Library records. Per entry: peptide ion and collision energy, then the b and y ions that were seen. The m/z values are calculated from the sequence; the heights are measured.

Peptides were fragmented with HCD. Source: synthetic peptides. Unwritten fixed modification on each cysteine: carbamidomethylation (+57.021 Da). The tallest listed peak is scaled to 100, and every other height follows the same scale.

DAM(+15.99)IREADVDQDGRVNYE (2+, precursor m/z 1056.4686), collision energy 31
148.060 1 y1
187.071 3 b2
311.124 8 y2
334.107 11 b3
425.167 4 y3
447.191 2 b4
524.235 1 y4
603.292 3 b5
680.336 2 y5
732.334 3 b6
737.358 100 y6
794.855 5 b14^2
803.372 4 b7
833.377 3 y14^2
844.389 2 b15^2
852.385 5 y7
889.919 4 y15^2
901.410 4 b16^2
918.399 26 b8
963.437 8 y16^2
980.443 51 y8
982.942 4 b17^2
998.955 25 y17^2
1017.467 6 b9
1095.470 6 y9
1132.494 17 b10
1194.539 32 y10
1260.552 1 b11
1309.566 3 y11
1375.579 12 b12
1380.603 5 y12
1509.645 4 y13

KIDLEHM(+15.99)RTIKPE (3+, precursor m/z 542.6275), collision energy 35
148.060 39 y1
242.186 6 b2
245.113 100 y2
357.213 7 b3
368.703 4 b6^2
373.208 11 y3
514.271 7 y8^2
570.795 12 b9^2
599.340 21 b5
627.337 60 b10^2
635.335 4 y10^2
691.385 6 b11^2
692.848 24 y11^2
749.390 12 y12^2
1140.583 5 b9
1253.667 3 b10

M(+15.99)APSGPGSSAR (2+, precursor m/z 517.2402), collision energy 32
219.080 28 b2
287.651 5 y6^2
408.204 75 y9^2
460.186 3 b5
574.294 14 y6
631.316 23 y7
718.348 23 y8
815.401 100 y9
886.438 4 y10

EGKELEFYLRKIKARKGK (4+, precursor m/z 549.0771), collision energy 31
147.113 16 y1
187.071 5 b2
187.127 2 y5^3
204.134 7 y2
279.150 4 b5^2
280.187 4 y5^2
315.166 9 b3
332.229 4 y3
343.671 1 b6^2
344.235 9 y6^2
399.947 3 y10^3
400.777 9 y7^2
444.209 10 b4
454.302 11 y11^3
464.824 3 y8^2
465.254 1 b11^3
488.330 2 y4
503.324 100 y12^3
542.875 7 y9^2
546.339 46 y13^3
557.293 7 b5
559.367 28 y5
584.033 69 y14^3
599.417 32 y10^2
627.047 73 y15^3
664.058 7 b16^3
669.746 15 y16^3
680.949 46 y11^2
683.065 81 b17^3
686.336 8 b6
687.462 12 y6
688.753 13 y17^3
754.483 47 y12^2
800.547 3 y7
819.004 29 y13^2
875.546 7 y14^2
940.067 4 y15^2

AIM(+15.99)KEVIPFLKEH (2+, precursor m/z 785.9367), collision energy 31
156.077 55 y1
185.128 15 b2
285.119 21 y2
332.164 29 b3
413.214 25 y3
460.259 8 b4
526.298 12 y4
589.301 17 b5
620.358 6 y10^2
673.367 5 y5
688.370 28 b6
693.876 29 y11^2
708.402 10 b12^2
750.418 3 y12^2
770.420 100 y6
801.454 33 b7
883.504 29 y7
982.572 22 y8
1045.575 5 b9
1111.615 27 y9
1158.659 8 b10
1239.710 18 y10
1286.754 3 b11
1386.745 3 y11
1415.797 7 b12

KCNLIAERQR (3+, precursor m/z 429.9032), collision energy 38
175.119 46 y1
230.143 14 y3^2
303.178 13 y2
330.183 8 y5^2
386.725 9 y6^2
443.267 17 y7^2
459.279 3 y3
500.288 35 y8^2
516.260 4 b4
580.304 100 y9^2
659.358 12 y5
772.442 7 y6

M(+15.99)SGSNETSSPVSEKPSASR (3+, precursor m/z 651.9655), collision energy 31
175.119 4 y1
235.075 55 b2
259.140 3 y5^2
262.151 2 y2
292.096 10 b3
323.188 7 y6^2
333.188 2 y3
379.128 10 b4
387.709 1 y7^2
420.220 3 y4
431.225 19 y8^2
480.759 1 y9^2
493.171 5 b5
517.273 90 y5
529.285 63 y10^2
572.801 34 y11^2
616.318 67 y12^2
622.214 8 b6
645.368 19 y6
666.841 100 y13^2
731.363 43 y14^2
774.410 10 y7
788.384 33 y15^2
831.900 26 y16^2
860.411 59 y17^2
861.442 47 y8
897.325 3 b9
903.927 24 y18^2
960.511 5 y9
1057.564 26 y10
1093.447 1 b11
1144.596 6 y11
1231.628 7 y12
1332.675 4 y13

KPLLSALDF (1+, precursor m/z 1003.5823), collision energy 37
166.086 6 y1
226.155 59 b2
281.113 12 y2
339.239 100 b3
452.323 74 b4
539.355 20 b5
610.392 40 b6
723.476 18 b7
838.503 11 b8

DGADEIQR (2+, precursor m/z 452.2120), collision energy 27
173.056 48 b2
175.119 25 y1
244.093 18 b3
303.178 33 y2
330.669 3 y5^2
359.120 10 b4
366.188 4 y6^2
416.262 45 y3
488.162 4 b5
545.304 48 y4
601.246 2 b6
660.331 100 y5
731.368 33 y6
788.390 21 y7

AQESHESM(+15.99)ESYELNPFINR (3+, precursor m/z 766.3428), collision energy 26
175.119 3 y1
200.103 4 b2
289.162 9 y2
323.687 22 y5^2
380.709 3 y6^2
402.246 3 y3
523.198 10 b9^2
553.237 2 b5
566.714 14 b10^2
646.367 100 y5
648.246 9 b11^2
712.767 45 b12^2
760.410 60 y6
769.309 10 b13^2
769.311 10 b7
826.331 6 b14^2
873.494 26 y7
1002.537 19 y8
1045.389 11 b9
1132.421 13 b10
1165.600 11 y9
1295.484 3 b11
1424.527 11 b12

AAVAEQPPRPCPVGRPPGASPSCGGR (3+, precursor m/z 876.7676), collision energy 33
143.081 11 b2
175.119 15 y1
242.150 49 b3
289.162 5 y3
313.187 19 b4
442.230 16 b5
449.193 4 y4
473.214 9 y10^2
521.740 25 y11^2
570.288 8 b6
633.277 8 y6
687.353 30 b13^2
720.309 6 y7
726.362 6 y15^2
791.346 5 y8
793.915 91 b15^2
842.441 5 b16^2
848.368 8 y9
854.904 32 y17^2
920.495 7 b9
945.421 13 y10
1017.548 6 b10
1042.474 100 y11
1177.578 8 b11
1227.592 10 b25^2

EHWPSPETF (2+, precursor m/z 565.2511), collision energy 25
166.086 95 y1
267.109 18 b2
267.134 94 y2
367.666 4 b6^2
396.177 2 y3
432.188 16 b7^2
453.188 59 b3
482.712 33 b8^2
493.229 30 y4
580.261 6 y5
637.273 46 b5
677.314 7 y6
734.326 3 b6
863.368 100 b7
964.416 53 b8

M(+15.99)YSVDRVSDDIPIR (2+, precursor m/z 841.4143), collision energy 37
175.119 33 y1
288.203 2 y2
311.106 4 b2
385.256 22 y3
398.138 1 b3
498.340 100 y4
535.801 22 y9^2
592.748 1 b10^2
593.315 1 y10^2
613.367 25 y5
642.849 3 y11^2
686.365 2 y12^2
728.394 2 y6
767.897 7 y13^2
815.426 10 y7
914.494 8 y8
1069.462 2 b9
1184.489 9 b10
1297.573 1 b11